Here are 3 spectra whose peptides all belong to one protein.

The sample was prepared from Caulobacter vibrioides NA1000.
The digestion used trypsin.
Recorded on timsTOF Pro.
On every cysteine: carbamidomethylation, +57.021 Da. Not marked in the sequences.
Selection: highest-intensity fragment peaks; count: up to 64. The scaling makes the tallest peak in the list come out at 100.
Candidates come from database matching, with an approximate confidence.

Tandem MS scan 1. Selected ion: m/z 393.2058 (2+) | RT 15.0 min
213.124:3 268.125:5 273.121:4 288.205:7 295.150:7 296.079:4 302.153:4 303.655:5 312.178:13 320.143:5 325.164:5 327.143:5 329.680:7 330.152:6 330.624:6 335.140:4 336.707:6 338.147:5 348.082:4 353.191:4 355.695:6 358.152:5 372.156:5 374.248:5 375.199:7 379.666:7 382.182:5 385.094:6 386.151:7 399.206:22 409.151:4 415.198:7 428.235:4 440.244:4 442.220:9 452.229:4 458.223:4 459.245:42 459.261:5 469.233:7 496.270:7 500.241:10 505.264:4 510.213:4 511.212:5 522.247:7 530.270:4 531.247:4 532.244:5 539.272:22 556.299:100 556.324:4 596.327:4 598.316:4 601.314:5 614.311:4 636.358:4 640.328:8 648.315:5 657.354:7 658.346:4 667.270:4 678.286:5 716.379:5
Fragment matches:
- y2 +HR, 312.178
- y3 +F, 459.245
- y4 +P, 556.299
- y5 +T, 657.354
- y2-NH3, 295.150
- y3-NH3, 442.220
- y4-NH3, 539.272
- y5-NH3, 640.328
- y6-H2O²⁺, 355.695
Rank 1: GATPFHR, probability 98%

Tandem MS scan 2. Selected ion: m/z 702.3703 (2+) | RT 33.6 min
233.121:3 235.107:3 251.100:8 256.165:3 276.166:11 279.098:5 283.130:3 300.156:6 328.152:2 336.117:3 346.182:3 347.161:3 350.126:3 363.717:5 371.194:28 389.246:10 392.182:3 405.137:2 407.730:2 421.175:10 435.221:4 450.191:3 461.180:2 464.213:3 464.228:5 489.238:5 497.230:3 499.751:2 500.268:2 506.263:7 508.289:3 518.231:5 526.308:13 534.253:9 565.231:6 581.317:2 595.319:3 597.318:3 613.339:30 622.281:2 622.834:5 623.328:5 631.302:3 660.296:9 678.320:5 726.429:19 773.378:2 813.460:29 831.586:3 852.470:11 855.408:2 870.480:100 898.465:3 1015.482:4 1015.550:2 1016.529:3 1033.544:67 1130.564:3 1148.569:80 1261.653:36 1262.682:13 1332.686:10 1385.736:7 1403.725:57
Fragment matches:
- y2 +TR, 276.166
- y3 +L, 389.246
- y4 +H, 526.308
- y5 +S, 613.339
- y6 +L, 726.429
- y6²⁺, 363.717
- y7 +S, 813.460
- y8 +G, 870.480
- y9 +Y, 1033.544
- y10 +D, 1148.569
- y11 +L, 1261.653
- y12 +A, 1332.686
- b3 +AAL, 256.165
- b4 +D, 371.194
- b5 +Y, 534.253
- b7 +GS, 678.320
- b10 +LSH, 1015.482
- y5-H2O, 595.319
- y8-H2O, 852.470
- y9-NH3, 1016.529
- y10-H2O, 1130.564
- b7-H2O, 660.296
- b8-H2O, 773.378
- a5, 506.263
- parent, 1403.725
- internal-DY-CO, 251.100
- internal-DY, 279.098
- internal-ALD, 300.156
- internal-DYG, 336.117
- internal-LDY, 392.182
Rank 1: AALDYGSLSHLTR, probability 99%

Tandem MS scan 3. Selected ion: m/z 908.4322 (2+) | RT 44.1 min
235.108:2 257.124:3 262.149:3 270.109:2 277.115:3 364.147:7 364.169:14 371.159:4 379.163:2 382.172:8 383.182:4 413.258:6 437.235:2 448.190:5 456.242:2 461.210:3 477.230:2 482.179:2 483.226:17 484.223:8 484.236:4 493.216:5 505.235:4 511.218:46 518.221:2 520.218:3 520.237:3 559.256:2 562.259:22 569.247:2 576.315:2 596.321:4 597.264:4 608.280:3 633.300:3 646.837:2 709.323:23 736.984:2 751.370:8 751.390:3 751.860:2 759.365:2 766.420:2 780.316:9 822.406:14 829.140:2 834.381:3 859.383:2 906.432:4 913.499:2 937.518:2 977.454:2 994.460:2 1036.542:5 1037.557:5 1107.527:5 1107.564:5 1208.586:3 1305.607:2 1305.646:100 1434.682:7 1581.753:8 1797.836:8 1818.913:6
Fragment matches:
- y2 +SR, 262.149
- y4 +NE, 505.235
- y5 +G, 562.259
- y6 +F, 709.323
- y7 +L, 822.406
- y9 +TL, 1036.542
- y11 +GD, 1208.586
- y12 +P, 1305.646
- y13 +E, 1434.682
- y14 +F, 1581.753
- b2 +FS, 235.108
- b3 +F, 382.172
- b4 +E, 511.218
- b5 +P, 608.280
- b7 +GD, 780.316
- b9 +TL, 994.460
- b10 +L, 1107.527
- b3-H2O, 364.169
- b4-H2O, 493.216
- internal-PGD, 270.109
- internal-FE, 277.115
- internal-SFE, 364.147
- internal-PGDTL, 484.236
Rank 1: FSFEPGDTLLFGNESR, probability 99%

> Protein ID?
tRNA (cytidine(34)-2'-O)-methyltransferase (trmL, A0A0H3C4U6).

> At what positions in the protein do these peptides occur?
AALDYGSLSHLTR (46-58), GATPFHR (83-89), FSFEPGDTLLFGNESR (90-105).

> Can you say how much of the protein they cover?
36 of 154 residues, which is 23%.